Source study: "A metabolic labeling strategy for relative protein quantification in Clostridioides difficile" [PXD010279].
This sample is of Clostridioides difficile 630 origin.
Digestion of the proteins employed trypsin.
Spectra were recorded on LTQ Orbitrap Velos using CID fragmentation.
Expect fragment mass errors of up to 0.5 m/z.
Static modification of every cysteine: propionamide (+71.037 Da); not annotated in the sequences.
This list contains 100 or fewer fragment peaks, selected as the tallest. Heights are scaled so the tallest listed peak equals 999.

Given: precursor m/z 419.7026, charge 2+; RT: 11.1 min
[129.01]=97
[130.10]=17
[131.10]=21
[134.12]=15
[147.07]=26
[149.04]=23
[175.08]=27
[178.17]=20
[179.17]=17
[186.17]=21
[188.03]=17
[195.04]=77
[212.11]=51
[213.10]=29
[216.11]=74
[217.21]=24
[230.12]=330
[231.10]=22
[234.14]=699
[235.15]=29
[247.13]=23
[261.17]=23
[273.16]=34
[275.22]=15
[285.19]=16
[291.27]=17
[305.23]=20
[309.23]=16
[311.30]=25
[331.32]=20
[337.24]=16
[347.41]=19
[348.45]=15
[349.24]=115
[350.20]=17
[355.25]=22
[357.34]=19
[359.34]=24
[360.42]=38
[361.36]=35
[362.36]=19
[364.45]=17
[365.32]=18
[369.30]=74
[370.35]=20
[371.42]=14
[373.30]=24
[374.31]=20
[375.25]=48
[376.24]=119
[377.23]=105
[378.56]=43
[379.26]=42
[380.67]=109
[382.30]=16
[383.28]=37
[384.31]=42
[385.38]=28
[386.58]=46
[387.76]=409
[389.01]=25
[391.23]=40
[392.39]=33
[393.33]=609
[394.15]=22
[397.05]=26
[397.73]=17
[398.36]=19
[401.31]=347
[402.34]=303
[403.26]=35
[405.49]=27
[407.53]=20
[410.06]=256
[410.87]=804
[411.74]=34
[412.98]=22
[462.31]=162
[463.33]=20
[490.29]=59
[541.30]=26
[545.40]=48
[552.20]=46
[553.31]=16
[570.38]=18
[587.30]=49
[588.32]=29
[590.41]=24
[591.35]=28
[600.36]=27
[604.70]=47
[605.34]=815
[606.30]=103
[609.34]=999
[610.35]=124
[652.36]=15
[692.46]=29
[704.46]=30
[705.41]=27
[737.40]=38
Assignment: TQM(+15.99)IDSK (prob. 99%)
Chemical formula: C33H59N9O14S; Theoretical neutral mass: 837.3902 Da; Intensity explained: 51%; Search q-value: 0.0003; Species: Clostridioides difficile; Order taken from the database: none
Assignments: 147.07 is y1 | 234.14 is y2 | 462.31 is y4 | 609.34 is y5 | 737.40 is y6 | 230.12 is b2 | 377.23 is b3 | 490.29 is b4 | 605.34 is b5 | 591.35 is y5-H2O | 212.11 is b2-H2O | 587.30 is b5-H2O | 349.24 is y3 or a3 | 410.87 is precursor-H2O++ | 463.33 is y4 isotope | 606.30 is b5 isotope | 610.35 is y5 isotope